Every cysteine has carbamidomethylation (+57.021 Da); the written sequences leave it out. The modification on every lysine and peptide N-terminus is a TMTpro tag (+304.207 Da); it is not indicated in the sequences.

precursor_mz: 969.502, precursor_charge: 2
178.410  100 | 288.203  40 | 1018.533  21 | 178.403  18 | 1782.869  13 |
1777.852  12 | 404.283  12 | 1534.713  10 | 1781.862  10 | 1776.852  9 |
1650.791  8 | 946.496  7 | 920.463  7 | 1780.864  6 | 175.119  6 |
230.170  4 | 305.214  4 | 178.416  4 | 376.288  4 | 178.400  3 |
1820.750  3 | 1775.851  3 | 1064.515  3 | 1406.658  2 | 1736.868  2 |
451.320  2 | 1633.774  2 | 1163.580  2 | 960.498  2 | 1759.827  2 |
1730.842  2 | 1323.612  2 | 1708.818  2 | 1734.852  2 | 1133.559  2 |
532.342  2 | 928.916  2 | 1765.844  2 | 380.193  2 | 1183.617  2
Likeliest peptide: VGAS[+27.9949]ASDGSVCVLDLR
Estimated confidence: tentative
Alternatives: VGASAS[+27.9949]DGSVCVLDLR, tentative
Fragment ions for the leading candidate: y(1) at 175.119 | y(2) at 288.203 | y(9) at 1018.533 | y(10) at 1133.559 | y(13) at 1406.658 | y(15) at 1534.713 | b(1) at 404.283 | b(3) at 532.342 | b(7) at 920.463 | b(9) at 1064.515 | b(10) at 1163.580 | b(11) at 1323.612 | b(14) at 1650.791 | a(1) at 376.288 | precursor-H2O^2+ at 960.498 | whole tag at 305.214

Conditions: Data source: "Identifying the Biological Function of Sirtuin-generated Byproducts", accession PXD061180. Organism(s): Homo sapiens. Protease used: trypsin. MS/MS on Orbitrap Fusion Lumos, fragmentation by HCD.